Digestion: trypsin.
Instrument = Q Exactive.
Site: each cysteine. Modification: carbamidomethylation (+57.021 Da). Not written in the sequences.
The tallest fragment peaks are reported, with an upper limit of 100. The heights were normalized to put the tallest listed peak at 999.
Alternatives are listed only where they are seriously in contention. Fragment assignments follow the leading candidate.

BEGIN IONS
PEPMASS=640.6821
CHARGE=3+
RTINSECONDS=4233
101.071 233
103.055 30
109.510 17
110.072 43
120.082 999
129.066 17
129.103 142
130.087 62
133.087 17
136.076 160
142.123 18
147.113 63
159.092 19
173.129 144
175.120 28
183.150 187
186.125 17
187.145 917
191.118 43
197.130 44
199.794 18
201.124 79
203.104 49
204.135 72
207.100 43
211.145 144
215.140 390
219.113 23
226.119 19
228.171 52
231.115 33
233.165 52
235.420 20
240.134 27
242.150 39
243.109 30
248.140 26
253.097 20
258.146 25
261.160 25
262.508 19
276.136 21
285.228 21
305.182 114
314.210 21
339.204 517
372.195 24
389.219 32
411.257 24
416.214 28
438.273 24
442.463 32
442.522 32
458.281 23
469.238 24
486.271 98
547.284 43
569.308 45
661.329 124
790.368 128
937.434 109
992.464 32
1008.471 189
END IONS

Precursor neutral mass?
From (m/z − 1.00728) × 3 we get 1919.024 Da.

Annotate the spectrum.
147.11 y1
204.14 y2
305.18 y3
547.28 y5
661.33 y6
790.37 y7
937.43 y8
1008.47 y9
215.14 b2
314.21 b3
411.26 b4
129.10 y1-18
130.09 y1-17
186.13 y2-18
416.21 y4-17
197.13 b2-18
187.15 a2
183.15 internal PL-28
191.12 internal AF-28
211.15 internal PL
219.11 internal AF
233.17 internal FI-28
242.15 internal LQ
243.11 internal NQ
248.14 internal QF-28
261.16 internal FI
276.14 internal QF
339.20 internal PLQ
389.22 internal LQF
438.27 internal VPLQ
486.27 internal PLQF
101.07 imm(Q)
120.08 imm(F)

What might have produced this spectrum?
  TIVPLQFIAFENNQTGK - almost certain, 99%

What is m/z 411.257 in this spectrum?
m/z 411.257 is b4: the first 4 residues (TIVP), charge 1+.

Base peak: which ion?
At m/z 120.082: imm(F), corresponding to the immonium ion of phenylalanine.

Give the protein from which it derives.
Glucose-6-phosphate isomerase (pgi, A0A0B7H033, Treponema phagedenis), residues 396 to 412.